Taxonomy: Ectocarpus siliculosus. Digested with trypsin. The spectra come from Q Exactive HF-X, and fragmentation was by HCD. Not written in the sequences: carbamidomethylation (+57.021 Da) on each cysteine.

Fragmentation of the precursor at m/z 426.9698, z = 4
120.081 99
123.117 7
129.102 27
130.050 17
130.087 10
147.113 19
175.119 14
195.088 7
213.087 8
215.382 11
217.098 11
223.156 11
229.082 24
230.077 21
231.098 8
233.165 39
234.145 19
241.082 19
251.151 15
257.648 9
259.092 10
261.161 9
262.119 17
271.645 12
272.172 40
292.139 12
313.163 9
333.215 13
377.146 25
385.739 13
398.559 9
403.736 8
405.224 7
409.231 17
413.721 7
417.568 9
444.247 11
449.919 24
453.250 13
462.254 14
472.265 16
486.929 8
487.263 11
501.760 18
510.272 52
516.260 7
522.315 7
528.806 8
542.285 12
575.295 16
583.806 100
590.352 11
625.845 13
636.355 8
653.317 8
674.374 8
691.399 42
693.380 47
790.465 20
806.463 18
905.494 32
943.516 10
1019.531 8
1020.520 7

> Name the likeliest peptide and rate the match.
* (+42.01)-GEEPGHIHIGNLHPR	secure, 99%

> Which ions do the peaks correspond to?
175.119,y1
229.082,b2
272.172,y2
292.139,internal-PGH
398.559,y10 3+
403.736,y7 2+
405.224,internal-PGHI
409.231,y3
417.568,y11 3+
449.919,y12 3+
472.265,y8 2+
522.315,y4
528.806,y9 2+
542.285,internal-PGHIH
625.845,y11 2+
636.355,y5
674.374,y12 2+
693.380,y6
806.463,y7
943.516,y8
Probable second peptide in the scan: IFNDVTKEVSK (3+, m/z 427.23): y1 147.113, y2 234.145, b2 261.161, y3 333.215, y4 462.254, y5 590.352, y6 691.399, y7 790.465, y8 905.494